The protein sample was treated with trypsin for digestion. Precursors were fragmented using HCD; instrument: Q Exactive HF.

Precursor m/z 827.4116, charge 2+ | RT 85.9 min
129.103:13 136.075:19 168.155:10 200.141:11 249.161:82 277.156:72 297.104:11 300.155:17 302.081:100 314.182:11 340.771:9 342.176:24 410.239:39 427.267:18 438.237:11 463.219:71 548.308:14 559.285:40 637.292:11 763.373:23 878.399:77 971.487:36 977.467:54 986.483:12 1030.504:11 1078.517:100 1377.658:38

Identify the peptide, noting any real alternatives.
YIADITVN(deam)GFPGTER [firm]

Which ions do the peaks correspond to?
559.285: y5, 763.373: y7, 878.399: y8, 977.467: y9, 1078.517: y10, 1377.658: y13, 277.156: b2, 463.219: b4, 249.161: a2, 300.155: IAD internal, 136.075: Imm-Y

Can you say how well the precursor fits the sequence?
Using the theoretical m/z of 827.4096, one obtains an error of +2.4 ppm.

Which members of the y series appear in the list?
y5, y7, y8, y9, y10 and y13.